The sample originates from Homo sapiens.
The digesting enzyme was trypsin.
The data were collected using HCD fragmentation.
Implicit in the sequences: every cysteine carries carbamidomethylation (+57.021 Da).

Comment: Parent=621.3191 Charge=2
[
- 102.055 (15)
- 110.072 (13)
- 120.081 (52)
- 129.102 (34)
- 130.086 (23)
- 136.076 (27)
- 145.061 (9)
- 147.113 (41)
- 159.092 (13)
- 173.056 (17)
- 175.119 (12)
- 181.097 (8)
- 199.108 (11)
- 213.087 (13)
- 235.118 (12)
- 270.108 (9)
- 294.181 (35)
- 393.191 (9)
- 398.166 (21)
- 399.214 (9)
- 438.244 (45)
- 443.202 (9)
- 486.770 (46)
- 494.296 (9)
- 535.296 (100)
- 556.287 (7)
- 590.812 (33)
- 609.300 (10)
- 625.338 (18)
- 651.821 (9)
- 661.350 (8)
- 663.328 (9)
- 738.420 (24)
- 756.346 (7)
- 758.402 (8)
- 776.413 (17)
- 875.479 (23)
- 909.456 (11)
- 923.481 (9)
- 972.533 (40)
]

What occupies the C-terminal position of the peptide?
K (lysine).

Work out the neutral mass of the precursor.
1240.624 Da, obtained as 2 × (m/z − 1.00728).

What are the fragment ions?
147.11 y1 +K | 294.18 y2 +F | 494.30 y4 +SI | 625.34 y5 +M | 738.42 y6 +L | 875.48 y7 +H | 438.24 y7++ | 972.53 y8 +P | 486.77 y8++ | 535.30 y9++ +P | 173.06 b1 +(+43.01)-E | 270.11 b2 +P | 129.10 y1-H2O | 130.09 y1-NH3 | 145.06 a1 | 235.12 int PH | 663.33 int PPHLMS | 102.06 E immonium | 110.07 H immonium | 120.08 F immonium

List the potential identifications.
(+43.01)-EPPHLMSIFK
Est. probability: 99%
Runners-up: none found

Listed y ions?
y1, y2, y4, y5, y6, y7, y8 and y9.

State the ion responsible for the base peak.
The peak at m/z 535.296 is assigned to y9++, which represents the last 9 residues (PPHLMSIFK), charge 2+.